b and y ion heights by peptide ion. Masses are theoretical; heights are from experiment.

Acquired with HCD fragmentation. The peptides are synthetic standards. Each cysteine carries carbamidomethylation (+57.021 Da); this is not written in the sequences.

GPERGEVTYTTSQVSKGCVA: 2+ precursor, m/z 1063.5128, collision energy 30
349.154 9 y3
440.225 10 b4
534.270 69 y5
596.286 13 b11 2+
621.302 100 y6
626.289 26 b6
703.831 19 b13 2+
720.371 20 y7
725.358 47 b7
796.881 11 b15 2+
826.405 36 b8
848.429 11 y8
860.929 27 b16 2+
889.439 76 b17 2+
921.954 19 y17 2+
935.461 16 y9
969.455 93 b18 2+
989.469 59 b9
1018.989 96 b19 2+
1036.509 18 y10
1090.516 30 b10
1137.557 13 y11
1191.564 33 b11
1278.596 25 b12
1406.655 53 b13
1505.723 99 b14
1592.755 20 b15

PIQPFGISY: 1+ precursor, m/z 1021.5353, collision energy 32
211.144 36 b2
269.113 18 y2
339.203 97 b3
382.197 3 y3
436.255 13 b4
439.219 4 y4
583.324 9 b5
586.287 6 y5
640.345 25 b6
683.340 100 y6
753.429 15 b7
811.398 7 y7
840.461 5 b8

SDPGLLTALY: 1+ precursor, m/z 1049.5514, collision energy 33
295.165 13 y2
357.140 29 b4
470.225 100 b5
583.309 77 b6
684.356 44 b7
755.393 84 b8
847.492 13 y8
868.477 37 b9

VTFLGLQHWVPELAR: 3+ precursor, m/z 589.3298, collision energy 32
175.119 11 y1
201.123 34 b2
246.156 3 y2
293.171 8 y5 2+
348.192 5 b3
359.240 12 y3
488.283 5 y4
504.275 22 y8 2+
568.304 9 y9 2+
585.336 100 y5
624.846 7 y10 2+
653.357 55 y11 2+
684.404 40 y6
709.899 41 y12 2+
783.433 61 y13 2+
833.957 28 y14 2+
870.483 52 y7
896.499 2 b8
1007.542 34 y8
1082.578 5 b9
1135.601 8 y9
1305.706 5 y11

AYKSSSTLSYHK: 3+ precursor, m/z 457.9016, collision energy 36
147.113 15 y1
235.108 10 b2
267.637 8 y4 2+
284.172 85 y2
324.179 6 y5 2+
447.235 24 y3
450.235 8 b4
505.251 2 y9 2+
534.267 100 y4
537.267 7 b5
569.299 6 y10 2+
624.299 10 b6
647.351 33 y5
725.346 10 b7
748.399 9 y6
835.431 7 y7
922.463 8 y8
1009.495 16 y9

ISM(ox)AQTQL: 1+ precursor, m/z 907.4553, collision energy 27
201.123 2 b2
260.160 14 y2
348.159 40 b3
361.208 24 y3
419.196 66 b4
489.267 26 y4
547.254 100 b5
560.304 13 y5
648.302 61 b6
707.339 14 y6
776.361 53 b7
794.371 9 y7